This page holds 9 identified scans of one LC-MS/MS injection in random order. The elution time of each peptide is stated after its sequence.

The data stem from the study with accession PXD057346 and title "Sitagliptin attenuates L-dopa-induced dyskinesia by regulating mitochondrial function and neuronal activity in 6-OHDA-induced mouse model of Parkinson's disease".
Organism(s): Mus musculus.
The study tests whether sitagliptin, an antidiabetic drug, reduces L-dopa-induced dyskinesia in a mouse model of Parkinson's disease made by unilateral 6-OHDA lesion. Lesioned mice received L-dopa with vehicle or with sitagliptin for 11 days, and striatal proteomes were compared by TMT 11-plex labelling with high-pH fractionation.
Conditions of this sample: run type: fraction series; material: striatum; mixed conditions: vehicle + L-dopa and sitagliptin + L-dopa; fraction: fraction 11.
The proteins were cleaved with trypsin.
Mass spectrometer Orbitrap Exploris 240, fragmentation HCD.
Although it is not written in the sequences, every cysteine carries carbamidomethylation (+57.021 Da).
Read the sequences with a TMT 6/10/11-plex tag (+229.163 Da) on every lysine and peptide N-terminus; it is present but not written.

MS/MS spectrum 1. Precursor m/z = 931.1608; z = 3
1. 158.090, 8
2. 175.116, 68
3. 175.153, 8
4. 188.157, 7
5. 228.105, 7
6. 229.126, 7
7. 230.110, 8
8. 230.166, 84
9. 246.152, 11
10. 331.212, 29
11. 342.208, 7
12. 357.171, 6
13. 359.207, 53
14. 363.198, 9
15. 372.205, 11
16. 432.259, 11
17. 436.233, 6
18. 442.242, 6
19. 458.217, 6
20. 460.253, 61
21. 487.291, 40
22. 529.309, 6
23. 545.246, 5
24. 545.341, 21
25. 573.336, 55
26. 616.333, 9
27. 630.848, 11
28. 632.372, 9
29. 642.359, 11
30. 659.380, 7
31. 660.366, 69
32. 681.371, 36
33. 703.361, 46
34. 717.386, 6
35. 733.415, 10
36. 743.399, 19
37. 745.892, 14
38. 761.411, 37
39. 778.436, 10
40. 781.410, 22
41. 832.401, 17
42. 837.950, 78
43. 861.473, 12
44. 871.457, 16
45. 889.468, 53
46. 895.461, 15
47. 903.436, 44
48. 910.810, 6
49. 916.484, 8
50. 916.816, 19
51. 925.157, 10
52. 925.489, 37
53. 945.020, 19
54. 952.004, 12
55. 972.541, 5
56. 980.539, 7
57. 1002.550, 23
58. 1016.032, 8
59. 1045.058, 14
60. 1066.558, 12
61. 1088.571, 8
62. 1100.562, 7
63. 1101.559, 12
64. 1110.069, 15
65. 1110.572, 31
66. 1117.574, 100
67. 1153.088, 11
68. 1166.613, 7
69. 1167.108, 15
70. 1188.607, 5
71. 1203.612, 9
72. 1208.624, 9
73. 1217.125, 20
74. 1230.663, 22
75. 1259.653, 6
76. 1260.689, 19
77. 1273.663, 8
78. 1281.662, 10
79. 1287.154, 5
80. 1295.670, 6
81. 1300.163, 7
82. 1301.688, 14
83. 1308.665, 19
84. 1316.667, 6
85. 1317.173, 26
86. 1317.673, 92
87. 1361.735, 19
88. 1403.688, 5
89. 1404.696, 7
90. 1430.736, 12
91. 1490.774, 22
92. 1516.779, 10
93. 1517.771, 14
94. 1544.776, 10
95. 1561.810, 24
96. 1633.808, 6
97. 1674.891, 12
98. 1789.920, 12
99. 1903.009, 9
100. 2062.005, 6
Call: ETLSTQLDLAETKAESEQLAR
Chance of being right: 0.99
Peak identities: {"158.090": "y1-NH3", "175.116": "y1", "229.126": "y2-NH3", "230.110": "internal TQ", "230.166": "whole tag", "246.152": "y2", "331.212": "a1", "342.208": "y3-NH3", "357.171": "internal QLD", "359.207": "b1", "432.259": "a2", "442.242": "b2-H2O", "458.217": "internal TQLD", "460.253": "b2", "487.291": "y4", "545.341": "a3", "573.336": "b3", "616.333": "y5", "630.848": "y9(2+)", "632.372": "a4", "642.359": "b4-H2O", "659.380": "internal AETK", "660.366": "b4", "681.371": "y10(2+)", "703.361": "y6", "733.415": "a5", "743.399": "b5-H2O", "745.892": "y11(2+)", "761.411": "b5", "781.410": "y12(2+)", "832.401": "y7", "837.950": "y13(2+)", "861.473": "a6", "871.457": "b6-H2O", "889.468": "b6", "895.461": "y14(2+)", "903.436": "y8", "925.157": "precursor-H2O(3+)", "925.489": "precursor-NH3(3+)", "945.020": "b13(2+)", "952.004": "y15(2+)", "980.539": "b14(2+)", "1002.550": "b7", "1016.032": "y16(2+)", "1045.058": "b15(2+)", "1066.558": "y17(2+)", "1088.571": "b16(2+)", "1101.559": "y18-NH3(2+)", "1110.069": "y18(2+)", "1110.572": "y18(2+)+i", "1117.574": "b8", "1153.088": "b17(2+)", "1166.613": "y19(2+)", "1167.108": "y19(2+)+i", "1217.125": "b18(2+)", "1230.663": "b9", "1260.689": "y9", "1273.663": "b19(2+)", "1300.163": "b20-H2O(2+)", "1301.688": "b10", "1361.735": "y10", "1430.736": "b11", "1490.774": "y11", "1544.776": "y12-NH3", "1561.810": "y12", "1674.891": "y13", "1789.920": "y14", "1903.009": "y15"}
Eluted at 75.1 min

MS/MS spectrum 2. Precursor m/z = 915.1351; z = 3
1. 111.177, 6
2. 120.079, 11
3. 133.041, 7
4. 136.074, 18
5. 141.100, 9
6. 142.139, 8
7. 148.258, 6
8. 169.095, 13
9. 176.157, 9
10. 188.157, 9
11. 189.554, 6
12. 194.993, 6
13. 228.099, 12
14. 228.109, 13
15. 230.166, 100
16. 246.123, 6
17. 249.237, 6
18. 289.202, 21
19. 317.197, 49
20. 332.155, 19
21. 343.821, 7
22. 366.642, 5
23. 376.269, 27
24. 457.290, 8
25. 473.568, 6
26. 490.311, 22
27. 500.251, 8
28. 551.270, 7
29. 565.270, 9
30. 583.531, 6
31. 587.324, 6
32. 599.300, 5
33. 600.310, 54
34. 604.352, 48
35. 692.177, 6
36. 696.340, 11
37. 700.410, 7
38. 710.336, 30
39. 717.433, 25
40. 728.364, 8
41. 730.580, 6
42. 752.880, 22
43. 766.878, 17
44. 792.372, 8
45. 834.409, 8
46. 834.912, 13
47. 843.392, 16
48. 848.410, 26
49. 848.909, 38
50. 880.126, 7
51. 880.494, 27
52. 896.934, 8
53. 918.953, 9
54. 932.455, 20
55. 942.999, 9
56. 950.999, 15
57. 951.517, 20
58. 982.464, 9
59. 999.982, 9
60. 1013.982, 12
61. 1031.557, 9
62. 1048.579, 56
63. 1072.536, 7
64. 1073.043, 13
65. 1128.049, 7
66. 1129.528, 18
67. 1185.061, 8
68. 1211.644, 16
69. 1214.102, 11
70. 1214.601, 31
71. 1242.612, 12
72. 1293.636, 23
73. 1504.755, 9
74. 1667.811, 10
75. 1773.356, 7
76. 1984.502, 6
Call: SPADQDRFICIYPAYLNNK
Chance of being right: 0.99
Peak identities: {"120.079": "imm. F", "133.041": "imm. C(cam)", "136.074": "imm. Y", "141.100": "internal PA-CO", "169.095": "internal PA", "230.166": "whole tag", "289.202": "a1", "317.197": "b1", "332.155": "internal YPA", "376.269": "y1", "457.290": "a3", "490.311": "y2", "500.251": "b7(2+)", "565.270": "b8-NH3(2+)", "587.324": "y3-NH3", "600.310": "b4", "604.352": "y3", "700.410": "y4-NH3", "710.336": "b10(2+)", "717.433": "y4", "728.364": "b5", "766.878": "b11(2+)", "843.392": "b6", "848.410": "b12(2+)", "848.909": "b12(2+)+i", "880.494": "y5", "896.934": "b13(2+)", "932.455": "b14(2+)", "950.999": "y13(2+)", "982.464": "b7-NH3", "1013.982": "b15(2+)", "1031.557": "y7-NH3", "1048.579": "y7", "1072.536": "y15(2+)", "1073.043": "y15(2+)+i", "1129.528": "b8-NH3", "1211.644": "y8", "1214.102": "y18(2+)", "1214.601": "y18(2+)+i", "1242.612": "b9-NH3"}
Eluted at 79.0 min

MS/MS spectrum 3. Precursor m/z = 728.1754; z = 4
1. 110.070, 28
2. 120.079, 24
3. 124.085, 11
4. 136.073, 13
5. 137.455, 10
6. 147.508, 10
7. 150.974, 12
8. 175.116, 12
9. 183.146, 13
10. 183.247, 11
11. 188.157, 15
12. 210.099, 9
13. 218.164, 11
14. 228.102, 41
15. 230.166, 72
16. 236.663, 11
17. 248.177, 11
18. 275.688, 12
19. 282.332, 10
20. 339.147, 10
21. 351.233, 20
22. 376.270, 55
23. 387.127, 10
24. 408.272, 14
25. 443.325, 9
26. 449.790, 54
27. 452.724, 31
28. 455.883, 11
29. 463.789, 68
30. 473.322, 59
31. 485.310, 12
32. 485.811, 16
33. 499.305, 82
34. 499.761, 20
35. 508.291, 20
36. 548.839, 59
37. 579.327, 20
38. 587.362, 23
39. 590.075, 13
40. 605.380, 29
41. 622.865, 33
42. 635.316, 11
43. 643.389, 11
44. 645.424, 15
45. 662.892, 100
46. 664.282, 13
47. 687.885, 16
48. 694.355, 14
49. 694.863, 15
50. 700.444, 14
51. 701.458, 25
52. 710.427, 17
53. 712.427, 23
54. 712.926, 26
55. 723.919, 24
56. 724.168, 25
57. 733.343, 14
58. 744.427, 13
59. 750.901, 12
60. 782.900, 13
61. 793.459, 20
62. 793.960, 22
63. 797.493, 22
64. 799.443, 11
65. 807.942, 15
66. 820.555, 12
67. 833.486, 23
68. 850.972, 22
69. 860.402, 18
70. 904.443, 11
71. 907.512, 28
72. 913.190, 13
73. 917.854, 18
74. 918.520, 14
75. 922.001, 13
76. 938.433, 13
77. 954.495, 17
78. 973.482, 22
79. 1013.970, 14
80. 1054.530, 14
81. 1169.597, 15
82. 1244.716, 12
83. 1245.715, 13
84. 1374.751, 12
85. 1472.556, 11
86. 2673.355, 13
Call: KNPQAVLDVLEFYNSKK
Chance of being right: 0.99
Peak identities: {"120.079": "imm. F", "136.073": "imm. Y", "230.166": "whole tag", "351.233": "b2(2+)", "376.270": "y1", "463.789": "b4(2+)", "499.305": "b5(2+)", "548.839": "b6(2+)", "605.380": "b7(2+)", "622.865": "y6(2+)", "662.892": "b8(2+)", "701.458": "b2", "712.427": "b9(2+)", "712.926": "b9(2+)+i", "723.919": "precursor-NH3(4+)", "724.168": "precursor-NH3(4+)+i", "793.459": "y9(2+)", "793.960": "y9(2+)+i", "820.555": "y3", "833.486": "b11(2+)", "850.972": "y10(2+)", "907.512": "y11(2+)", "1244.716": "y6", "1245.715": "y6+i"}
Eluted at 87.6 min

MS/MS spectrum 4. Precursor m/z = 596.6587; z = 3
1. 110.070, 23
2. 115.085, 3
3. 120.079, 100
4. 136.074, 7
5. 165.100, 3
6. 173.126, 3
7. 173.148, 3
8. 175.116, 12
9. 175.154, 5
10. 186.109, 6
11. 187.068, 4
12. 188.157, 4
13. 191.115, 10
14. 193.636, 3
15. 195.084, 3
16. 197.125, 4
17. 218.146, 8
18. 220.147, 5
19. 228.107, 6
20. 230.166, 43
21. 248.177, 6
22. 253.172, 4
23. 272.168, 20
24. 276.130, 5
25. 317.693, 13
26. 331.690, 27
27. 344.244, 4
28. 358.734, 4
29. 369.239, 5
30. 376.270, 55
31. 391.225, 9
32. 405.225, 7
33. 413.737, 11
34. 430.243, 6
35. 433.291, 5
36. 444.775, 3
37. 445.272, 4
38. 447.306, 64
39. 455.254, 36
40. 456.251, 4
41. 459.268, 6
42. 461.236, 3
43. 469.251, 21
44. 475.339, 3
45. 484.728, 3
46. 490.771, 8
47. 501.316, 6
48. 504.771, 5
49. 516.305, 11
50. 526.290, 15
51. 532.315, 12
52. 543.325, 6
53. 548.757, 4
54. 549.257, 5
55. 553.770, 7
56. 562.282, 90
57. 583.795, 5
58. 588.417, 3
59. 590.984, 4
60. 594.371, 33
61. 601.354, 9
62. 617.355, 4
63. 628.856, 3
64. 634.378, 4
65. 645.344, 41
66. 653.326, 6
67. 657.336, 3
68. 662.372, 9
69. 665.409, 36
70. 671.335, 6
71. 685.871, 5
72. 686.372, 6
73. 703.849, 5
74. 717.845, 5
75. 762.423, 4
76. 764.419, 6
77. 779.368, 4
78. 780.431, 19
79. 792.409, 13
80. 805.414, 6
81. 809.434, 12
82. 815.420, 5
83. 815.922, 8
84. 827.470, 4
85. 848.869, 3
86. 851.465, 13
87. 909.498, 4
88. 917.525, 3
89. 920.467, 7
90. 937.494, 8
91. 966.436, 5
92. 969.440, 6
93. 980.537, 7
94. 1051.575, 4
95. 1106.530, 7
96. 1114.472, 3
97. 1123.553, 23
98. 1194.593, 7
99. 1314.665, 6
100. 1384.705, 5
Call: RFEFQADAFAK
Chance of being right: 0.99
Peak identities: {"120.079": "imm. F", "187.068": "internal AD", "193.636": "b1(2+)", "230.166": "whole tag", "276.130": "internal FQ", "331.690": "b3(2+)", "376.270": "y1", "405.225": "b4(2+)", "447.306": "y2", "469.251": "b5(2+)", "504.771": "b6(2+)", "516.305": "b2-NH3", "553.770": "b7-NH3(2+)", "562.282": "b7(2+)", "590.984": "precursor-NH3(3+)", "594.371": "y3", "634.378": "a3", "645.344": "b3-NH3", "662.372": "b3", "665.409": "y4", "671.335": "b9(2+)", "762.423": "y5-H2O", "780.431": "y5", "792.409": "b4-NH3", "809.434": "b4", "851.465": "y6", "909.498": "a5", "920.467": "b5-NH3", "937.494": "b5", "1106.530": "b7-NH3", "1123.553": "b7", "1194.593": "b8"}
Eluted at 62.5 min

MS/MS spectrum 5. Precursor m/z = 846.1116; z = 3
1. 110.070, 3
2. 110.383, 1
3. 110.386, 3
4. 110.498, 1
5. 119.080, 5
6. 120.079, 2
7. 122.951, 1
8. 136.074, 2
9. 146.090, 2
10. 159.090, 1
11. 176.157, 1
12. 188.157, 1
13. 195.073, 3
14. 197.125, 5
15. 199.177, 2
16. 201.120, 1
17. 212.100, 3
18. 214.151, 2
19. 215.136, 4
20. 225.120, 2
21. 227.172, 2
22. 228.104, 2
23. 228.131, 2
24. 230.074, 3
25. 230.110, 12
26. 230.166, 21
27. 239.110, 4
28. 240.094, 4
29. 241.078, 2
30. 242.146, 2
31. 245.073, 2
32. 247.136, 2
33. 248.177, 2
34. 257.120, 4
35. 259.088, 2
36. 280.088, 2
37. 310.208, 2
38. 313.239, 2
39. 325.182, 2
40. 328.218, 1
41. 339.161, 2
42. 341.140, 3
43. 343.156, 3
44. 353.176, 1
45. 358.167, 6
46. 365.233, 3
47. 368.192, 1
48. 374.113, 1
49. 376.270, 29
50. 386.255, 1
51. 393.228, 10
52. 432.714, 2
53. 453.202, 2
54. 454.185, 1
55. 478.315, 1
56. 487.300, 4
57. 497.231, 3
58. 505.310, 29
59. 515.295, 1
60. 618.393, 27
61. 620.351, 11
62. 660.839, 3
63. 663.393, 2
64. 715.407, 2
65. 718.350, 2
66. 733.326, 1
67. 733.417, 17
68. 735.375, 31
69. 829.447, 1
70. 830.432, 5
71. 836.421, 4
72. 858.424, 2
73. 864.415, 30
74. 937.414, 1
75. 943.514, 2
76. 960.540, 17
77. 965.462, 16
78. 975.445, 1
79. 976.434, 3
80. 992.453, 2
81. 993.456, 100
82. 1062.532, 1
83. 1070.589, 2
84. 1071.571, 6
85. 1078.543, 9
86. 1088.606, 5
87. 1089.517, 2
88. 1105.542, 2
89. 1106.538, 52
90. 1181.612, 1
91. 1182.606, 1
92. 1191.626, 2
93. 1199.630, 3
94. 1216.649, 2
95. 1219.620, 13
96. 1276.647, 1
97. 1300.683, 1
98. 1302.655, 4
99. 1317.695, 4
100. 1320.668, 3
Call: YLNDEELITQQLNDLEK
Chance of being right: 0.99
Peak identities: {"136.074": "imm. Y", "197.125": "internal IT-H2O", "199.177": "internal LI-CO", "212.100": "internal TQ-H2O", "214.151": "internal QL-CO", "215.136": "internal IT", "227.172": "internal LI", "228.131": "internal LN", "230.074": "internal ND", "230.110": "internal TQ", "230.166": "whole tag", "241.078": "internal EE-H2O", "242.146": "internal QL", "245.073": "internal DE", "257.120": "internal QQ", "259.088": "internal EE", "310.208": "internal LIT-H2O", "328.218": "internal LIT", "343.156": "internal LND", "358.167": "internal TQQ", "365.233": "a1", "374.113": "internal DEE", "376.270": "y1", "393.228": "b1", "478.315": "a2", "487.300": "y2-H2O", "505.310": "y2", "618.393": "y3", "620.351": "b3", "715.407": "y4-H2O", "718.350": "b4-NH3", "733.417": "y4", "735.375": "b4", "829.447": "y5-H2O", "830.432": "y5-NH3", "836.421": "a5", "864.415": "b5", "943.514": "y6-NH3", "960.540": "y6", "965.462": "a6", "975.445": "b6-H2O", "976.434": "b6-NH3", "993.456": "b6", "1070.589": "y7-H2O", "1071.571": "y7-NH3", "1078.543": "a7", "1088.606": "y7", "1089.517": "b7-NH3", "1106.538": "b7", "1191.626": "a8", "1199.630": "y8-NH3", "1216.649": "y8", "1219.620": "b8", "1300.683": "y9-NH3", "1302.655": "b9-H2O", "1317.695": "y9", "1320.668": "b9"}
Eluted at 101.4 min

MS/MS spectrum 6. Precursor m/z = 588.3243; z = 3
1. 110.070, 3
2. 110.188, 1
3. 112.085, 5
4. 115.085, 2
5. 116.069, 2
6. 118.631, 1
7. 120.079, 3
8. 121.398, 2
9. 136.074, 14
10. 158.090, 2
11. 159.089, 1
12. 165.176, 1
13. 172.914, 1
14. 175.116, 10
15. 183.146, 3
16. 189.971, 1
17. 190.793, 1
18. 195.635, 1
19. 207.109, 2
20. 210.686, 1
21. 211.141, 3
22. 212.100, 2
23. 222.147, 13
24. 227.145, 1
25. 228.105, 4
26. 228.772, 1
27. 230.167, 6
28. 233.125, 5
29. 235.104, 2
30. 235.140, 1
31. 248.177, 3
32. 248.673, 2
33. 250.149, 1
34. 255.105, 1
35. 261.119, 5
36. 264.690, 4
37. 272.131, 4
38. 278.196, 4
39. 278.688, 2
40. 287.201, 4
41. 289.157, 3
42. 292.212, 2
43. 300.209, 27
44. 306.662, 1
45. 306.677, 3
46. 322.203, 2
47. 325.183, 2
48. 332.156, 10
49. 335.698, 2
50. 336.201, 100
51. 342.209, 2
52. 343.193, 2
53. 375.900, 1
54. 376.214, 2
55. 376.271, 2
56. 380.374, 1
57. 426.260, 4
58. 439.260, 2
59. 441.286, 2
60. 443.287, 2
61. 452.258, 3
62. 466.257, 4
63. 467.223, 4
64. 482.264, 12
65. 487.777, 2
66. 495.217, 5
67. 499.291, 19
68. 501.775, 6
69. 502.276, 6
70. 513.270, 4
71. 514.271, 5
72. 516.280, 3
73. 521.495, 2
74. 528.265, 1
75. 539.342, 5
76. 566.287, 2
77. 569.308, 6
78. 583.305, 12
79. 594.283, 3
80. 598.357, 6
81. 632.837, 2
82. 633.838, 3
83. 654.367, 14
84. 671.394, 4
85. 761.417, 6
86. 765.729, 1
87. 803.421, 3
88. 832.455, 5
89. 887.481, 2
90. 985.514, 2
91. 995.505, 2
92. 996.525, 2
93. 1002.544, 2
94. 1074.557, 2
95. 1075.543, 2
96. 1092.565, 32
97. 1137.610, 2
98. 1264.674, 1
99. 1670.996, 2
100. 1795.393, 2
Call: GRLDPYAYVPLNR
Chance of being right: 0.99
Peak identities: {"112.085": "imm. R-NH3", "136.074": "imm. Y", "158.090": "y1-NH3", "175.116": "y1", "183.146": "internal PL-CO", "207.109": "internal YA-CO", "211.141": "internal PL", "222.147": "b2(2+)", "230.167": "whole tag", "233.125": "internal PY-CO", "235.104": "internal YA", "250.149": "y4(2+)", "261.119": "internal PY", "272.131": "y2-NH3", "278.688": "b3(2+)", "289.157": "y2", "325.183": "internal PLN", "332.156": "internal PYA", "336.201": "b4(2+)", "376.214": "b5-NH3(2+)", "426.260": "b2-NH3", "443.287": "b2", "466.257": "b6(2+)", "482.264": "y4-NH3", "495.217": "internal PYAY", "499.291": "y4", "501.775": "b7(2+)", "502.276": "b7(2+)+i", "539.342": "b3-NH3", "583.305": "b8(2+)", "594.283": "internal PYAYV", "598.357": "y5", "632.837": "b9(2+)", "654.367": "b4-NH3", "671.394": "b4", "761.417": "y6", "832.455": "y7", "985.514": "b7-NH3", "1002.544": "b7", "1075.543": "y9-NH3", "1092.565": "y9", "1264.674": "b9"}
Eluted at 62.0 min

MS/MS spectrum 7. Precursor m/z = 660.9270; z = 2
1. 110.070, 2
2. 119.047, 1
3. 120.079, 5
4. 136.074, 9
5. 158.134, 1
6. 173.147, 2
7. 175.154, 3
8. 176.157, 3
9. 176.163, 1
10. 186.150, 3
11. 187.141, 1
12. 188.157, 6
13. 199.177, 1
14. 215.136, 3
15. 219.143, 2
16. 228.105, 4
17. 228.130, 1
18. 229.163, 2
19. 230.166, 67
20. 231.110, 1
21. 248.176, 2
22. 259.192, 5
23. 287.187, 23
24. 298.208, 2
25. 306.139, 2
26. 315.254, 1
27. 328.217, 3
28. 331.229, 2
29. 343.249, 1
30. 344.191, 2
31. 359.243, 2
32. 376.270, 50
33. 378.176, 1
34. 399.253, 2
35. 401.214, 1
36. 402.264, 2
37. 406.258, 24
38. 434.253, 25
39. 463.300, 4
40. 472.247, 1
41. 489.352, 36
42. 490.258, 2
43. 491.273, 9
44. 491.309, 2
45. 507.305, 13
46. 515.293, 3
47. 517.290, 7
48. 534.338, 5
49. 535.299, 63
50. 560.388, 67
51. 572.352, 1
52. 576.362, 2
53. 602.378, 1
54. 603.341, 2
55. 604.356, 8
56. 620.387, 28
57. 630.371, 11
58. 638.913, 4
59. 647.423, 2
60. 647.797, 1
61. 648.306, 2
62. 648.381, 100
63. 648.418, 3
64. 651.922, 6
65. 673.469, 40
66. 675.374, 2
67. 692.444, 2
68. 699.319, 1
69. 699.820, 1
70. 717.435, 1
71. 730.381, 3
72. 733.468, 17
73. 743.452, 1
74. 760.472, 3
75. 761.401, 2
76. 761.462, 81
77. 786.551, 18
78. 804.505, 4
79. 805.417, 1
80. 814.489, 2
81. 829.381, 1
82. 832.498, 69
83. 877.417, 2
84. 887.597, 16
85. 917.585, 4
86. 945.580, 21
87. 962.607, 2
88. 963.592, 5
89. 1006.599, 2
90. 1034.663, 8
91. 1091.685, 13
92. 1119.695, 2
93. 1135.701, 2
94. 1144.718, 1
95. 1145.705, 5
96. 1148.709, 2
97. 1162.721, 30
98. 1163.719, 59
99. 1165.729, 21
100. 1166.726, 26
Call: GFTLIALK
Chance of being right: 0.99
Peak identities: {"120.079": "imm. F", "187.141": "internal TL-CO", "215.136": "internal TL", "230.166": "whole tag", "259.192": "a1", "287.187": "b1", "298.208": "internal LIA", "328.217": "internal TLI", "359.243": "y1-NH3", "376.270": "y1", "399.253": "internal TLIA", "406.258": "a2", "434.253": "b2", "489.352": "y2", "507.305": "a3", "517.290": "b3-H2O", "535.299": "b3", "560.388": "y3", "620.387": "a4", "630.371": "b4-H2O", "648.381": "b4", "651.922": "precursor-H2O(2+)", "673.469": "y4", "733.468": "a5", "743.452": "b5-H2O", "761.462": "b5", "786.551": "y5", "804.505": "a6", "814.489": "b6-H2O", "832.498": "b6", "887.597": "y6", "917.585": "a7", "945.580": "b7", "1034.663": "y7"}
Eluted at 87.9 min

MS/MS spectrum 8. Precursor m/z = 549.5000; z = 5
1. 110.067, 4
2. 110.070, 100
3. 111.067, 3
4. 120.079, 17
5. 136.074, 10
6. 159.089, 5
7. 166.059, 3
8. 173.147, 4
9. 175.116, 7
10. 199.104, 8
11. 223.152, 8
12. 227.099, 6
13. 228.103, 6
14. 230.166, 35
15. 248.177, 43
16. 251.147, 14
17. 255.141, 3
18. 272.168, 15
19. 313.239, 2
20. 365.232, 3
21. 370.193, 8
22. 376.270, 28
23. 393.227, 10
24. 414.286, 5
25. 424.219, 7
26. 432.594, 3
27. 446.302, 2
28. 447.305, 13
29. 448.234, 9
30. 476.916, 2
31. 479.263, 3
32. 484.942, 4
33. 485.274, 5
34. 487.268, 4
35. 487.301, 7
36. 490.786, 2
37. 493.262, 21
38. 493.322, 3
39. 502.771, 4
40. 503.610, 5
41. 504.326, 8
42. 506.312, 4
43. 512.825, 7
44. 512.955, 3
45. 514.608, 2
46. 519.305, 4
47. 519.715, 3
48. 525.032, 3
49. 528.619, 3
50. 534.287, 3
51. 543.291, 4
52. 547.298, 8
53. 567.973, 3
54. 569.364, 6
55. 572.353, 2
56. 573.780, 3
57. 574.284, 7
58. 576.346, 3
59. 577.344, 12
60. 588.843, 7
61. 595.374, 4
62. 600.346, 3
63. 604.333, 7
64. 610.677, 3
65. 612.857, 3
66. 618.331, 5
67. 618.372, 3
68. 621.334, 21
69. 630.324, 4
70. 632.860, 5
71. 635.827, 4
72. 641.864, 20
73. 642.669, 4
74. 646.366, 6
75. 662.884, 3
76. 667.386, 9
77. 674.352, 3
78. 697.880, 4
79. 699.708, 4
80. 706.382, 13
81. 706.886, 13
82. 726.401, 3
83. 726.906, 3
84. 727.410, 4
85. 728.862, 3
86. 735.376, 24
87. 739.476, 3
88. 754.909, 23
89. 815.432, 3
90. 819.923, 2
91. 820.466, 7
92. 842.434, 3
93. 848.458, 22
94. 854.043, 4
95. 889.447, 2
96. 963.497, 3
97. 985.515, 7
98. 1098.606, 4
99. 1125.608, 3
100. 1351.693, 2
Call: YLDNIHLHPEEEKYQK
Chance of being right: 0.99
Peak identities: {"110.070": "imm. H", "136.074": "imm. Y", "199.104": "internal PE-CO", "223.152": "internal IH-CO", "227.099": "internal PE", "230.166": "whole tag", "251.147": "internal IH", "365.232": "a1", "376.270": "y1", "393.227": "b1", "487.301": "y2-NH3", "493.262": "b6(2+)", "503.610": "y8(3+)", "504.326": "y2", "506.312": "b2", "512.825": "y4(2+)", "577.344": "y5(2+)", "618.331": "b8(2+)", "621.334": "b3", "632.860": "y6-H2O(2+)", "641.864": "y6(2+)", "667.386": "y3", "706.382": "y7(2+)", "706.886": "y7(2+)+i", "735.376": "b4", "754.909": "y8(2+)", "820.466": "a5", "842.434": "internal PEEEK", "848.458": "b5", "985.515": "b6", "1098.606": "b7"}
Eluted at 50.1 min

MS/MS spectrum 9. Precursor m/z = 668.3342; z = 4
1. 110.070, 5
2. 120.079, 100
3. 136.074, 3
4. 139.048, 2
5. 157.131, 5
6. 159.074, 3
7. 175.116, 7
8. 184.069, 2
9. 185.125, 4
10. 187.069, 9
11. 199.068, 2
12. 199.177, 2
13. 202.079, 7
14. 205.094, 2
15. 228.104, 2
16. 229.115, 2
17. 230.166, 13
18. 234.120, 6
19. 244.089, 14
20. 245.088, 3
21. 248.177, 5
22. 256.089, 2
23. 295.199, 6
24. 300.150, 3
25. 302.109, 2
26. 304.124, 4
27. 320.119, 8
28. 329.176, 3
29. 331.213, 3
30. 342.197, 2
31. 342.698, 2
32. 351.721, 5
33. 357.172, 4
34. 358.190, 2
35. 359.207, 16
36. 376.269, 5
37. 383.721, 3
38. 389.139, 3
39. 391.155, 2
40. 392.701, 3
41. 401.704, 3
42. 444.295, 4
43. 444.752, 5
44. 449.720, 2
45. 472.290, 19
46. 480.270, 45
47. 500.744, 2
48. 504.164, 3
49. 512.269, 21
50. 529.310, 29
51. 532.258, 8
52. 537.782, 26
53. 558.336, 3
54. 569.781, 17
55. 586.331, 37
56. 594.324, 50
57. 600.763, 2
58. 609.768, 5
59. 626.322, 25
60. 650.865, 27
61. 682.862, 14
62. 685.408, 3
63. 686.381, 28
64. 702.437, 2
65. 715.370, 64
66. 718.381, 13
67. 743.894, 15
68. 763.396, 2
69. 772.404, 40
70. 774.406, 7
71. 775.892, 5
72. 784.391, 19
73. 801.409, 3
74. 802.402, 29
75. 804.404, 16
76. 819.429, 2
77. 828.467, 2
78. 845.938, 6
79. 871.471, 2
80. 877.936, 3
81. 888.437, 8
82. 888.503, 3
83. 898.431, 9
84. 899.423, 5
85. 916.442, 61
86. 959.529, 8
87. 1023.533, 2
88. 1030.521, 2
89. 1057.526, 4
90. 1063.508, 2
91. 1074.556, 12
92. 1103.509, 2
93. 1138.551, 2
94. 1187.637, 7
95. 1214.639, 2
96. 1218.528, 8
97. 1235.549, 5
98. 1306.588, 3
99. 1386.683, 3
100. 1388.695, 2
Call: ELGGESNFGDALLDAGESM[+15.9949]KR
Chance of being right: 0.99
Peak identities: {"120.079": "imm. F", "157.131": "internal AL-CO", "159.074": "internal GE-CO", "175.116": "y1", "184.069": "internal SN-H2O", "185.125": "internal AL", "187.069": "internal GE", "202.079": "internal SN", "205.094": "internal FG", "229.115": "internal LD", "230.166": "whole tag", "244.089": "internal GGE", "300.150": "internal DAL", "320.119": "internal FGD", "331.213": "a1", "342.197": "internal LLD", "351.721": "y4-CH4SO(2+)", "357.172": "internal LGGE", "359.207": "b1", "383.721": "y4(2+)", "391.155": "internal FGDA", "444.295": "a2", "472.290": "b2", "480.270": "y7-CH4SO(2+)", "512.269": "y7(2+)", "529.310": "b3", "537.782": "y8-CH4SO(2+)", "558.336": "a4", "569.781": "y8(2+)", "586.331": "b4", "594.324": "y9-CH4SO(2+)", "626.322": "y9(2+)", "650.865": "y10-CH4SO(2+)", "682.862": "y10(2+)", "686.381": "y11-CH4SO(2+)", "702.437": "y4-CH4SO", "715.370": "b5", "718.381": "y11(2+)", "743.894": "y12-CH4SO(2+)", "772.404": "y13-CH4SO(2+)", "774.406": "a6", "775.892": "y12(2+)", "784.391": "b6-H2O", "802.402": "b6", "804.404": "y13(2+)", "845.938": "y14-CH4SO(2+)", "877.936": "y14(2+)", "898.431": "b7-H2O", "899.423": "b7-NH3", "916.442": "b7", "959.529": "y7-CH4SO", "1023.533": "y7", "1063.508": "b8", "1074.556": "y8-CH4SO", "1103.509": "b9-NH3", "1138.551": "y8", "1187.637": "y9-CH4SO", "1218.528": "b10-NH3", "1235.549": "b10", "1306.588": "b11"}
Eluted at 73.6 min